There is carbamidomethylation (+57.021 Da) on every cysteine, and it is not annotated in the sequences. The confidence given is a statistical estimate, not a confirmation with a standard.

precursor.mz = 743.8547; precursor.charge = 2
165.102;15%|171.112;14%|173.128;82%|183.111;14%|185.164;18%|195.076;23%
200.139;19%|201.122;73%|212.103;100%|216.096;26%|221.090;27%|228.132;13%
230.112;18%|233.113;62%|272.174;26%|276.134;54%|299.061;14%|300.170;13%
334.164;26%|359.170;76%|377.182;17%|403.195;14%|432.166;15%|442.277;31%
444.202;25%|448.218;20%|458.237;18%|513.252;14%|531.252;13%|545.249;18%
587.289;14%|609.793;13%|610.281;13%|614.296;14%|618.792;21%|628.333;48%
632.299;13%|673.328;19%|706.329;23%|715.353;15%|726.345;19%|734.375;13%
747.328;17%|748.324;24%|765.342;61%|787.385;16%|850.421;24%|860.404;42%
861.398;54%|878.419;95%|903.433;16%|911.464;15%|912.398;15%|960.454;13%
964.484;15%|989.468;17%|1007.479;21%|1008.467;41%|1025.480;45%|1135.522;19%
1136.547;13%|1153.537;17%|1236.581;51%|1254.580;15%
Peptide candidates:
  YGINTTDIFQTVD | 99%
Mods: none; Elemental formula: C66H99N15O24; Theoretical neutral mass: 1485.6987 Da; Precursor error: -2.6 ppm; Cleavages seen: 7 of 12; From protein: Transgelin (Tagln2, G3H7Z2)
Ions assigned: 878.419 -> b8; 359.170 -> int. FQT-H2O; 233.113 -> y2; 765.342 -> b7; 861.398 -> b8-NH3; 1236.581 -> b11-H2O; 1025.480 -> b9; 860.404 -> b8-H2O; 1008.467 -> b9-NH3; 221.090 -> b2; 334.164 -> y3; 444.202 -> y4-H2O; 850.421 -> a8; 748.324 -> b7-NH3; 1007.479 -> b9-H2O; 448.218 -> b4; 1135.522 -> b10-H2O; 377.182 -> int. FQT; 1153.537 -> b10; 747.328 -> b7-H2O; 1254.580 -> b11; 432.166 -> int. NTTD; 1136.547 -> b10-NH3; 632.299 -> b6-H2O; 531.252 -> b5-H2O

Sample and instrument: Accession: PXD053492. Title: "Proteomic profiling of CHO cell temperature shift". The sample was obtained from Cricetulus griseus. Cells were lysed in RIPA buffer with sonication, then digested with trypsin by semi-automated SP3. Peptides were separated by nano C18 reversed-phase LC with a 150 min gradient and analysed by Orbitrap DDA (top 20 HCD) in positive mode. Sample conditions: strain: CHO-K1 (monoclonal antibody producing); material: cells; medium: SFM-II; treatment: 37 °C (no shift). Digestion was done with trypsin. Instrument used: Orbitrap Eclipse. Fragmentation used: HCD.